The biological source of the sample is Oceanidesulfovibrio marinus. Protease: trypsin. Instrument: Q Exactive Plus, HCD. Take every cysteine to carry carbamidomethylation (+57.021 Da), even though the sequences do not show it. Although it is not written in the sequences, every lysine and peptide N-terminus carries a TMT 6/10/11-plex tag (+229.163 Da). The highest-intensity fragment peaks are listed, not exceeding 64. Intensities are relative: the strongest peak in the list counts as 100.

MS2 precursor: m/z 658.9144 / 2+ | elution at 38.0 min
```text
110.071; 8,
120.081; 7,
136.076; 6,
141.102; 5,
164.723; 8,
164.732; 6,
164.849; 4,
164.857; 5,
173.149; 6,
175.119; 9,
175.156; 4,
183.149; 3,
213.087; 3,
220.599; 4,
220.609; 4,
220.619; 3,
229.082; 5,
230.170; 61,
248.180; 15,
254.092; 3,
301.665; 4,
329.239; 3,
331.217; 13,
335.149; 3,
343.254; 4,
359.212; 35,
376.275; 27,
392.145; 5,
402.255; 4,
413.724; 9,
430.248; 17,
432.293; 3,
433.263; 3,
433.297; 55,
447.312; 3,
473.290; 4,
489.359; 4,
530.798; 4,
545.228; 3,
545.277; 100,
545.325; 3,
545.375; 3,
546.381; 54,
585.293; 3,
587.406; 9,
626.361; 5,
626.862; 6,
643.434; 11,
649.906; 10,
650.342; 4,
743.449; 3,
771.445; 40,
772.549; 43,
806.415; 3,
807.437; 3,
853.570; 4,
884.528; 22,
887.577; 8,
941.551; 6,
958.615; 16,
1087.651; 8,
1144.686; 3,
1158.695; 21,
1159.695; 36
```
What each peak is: y1+ = 376.275, y2+ = 433.297, y3+ = 546.381, y5+ = 772.549, y6+ = 887.577, y7+ = 958.615, b1+ = 359.212, b2+ = 430.248, b3+ = 545.277, b5+ = 771.445, b6+ = 884.528, b7+ = 941.551, a1+ = 331.217, a2+ = 402.255, a5+ = 743.449, precursor-H2O++ = 649.906, tag ion = 230.170
Assignment: EADLIIGK (0.99)
Elemental formula: C54[13C]8H107N11[15N]2O17; Precursor mass error: +1.9 ppm; Explained intensity: 65%; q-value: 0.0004; Source protein: DUF89 family protein (DQK91_10205, A0A6P1ZHA8); Position in protein: 359-366; Observed mass: 1315.814 Da; Order not fixed by the main ion series: none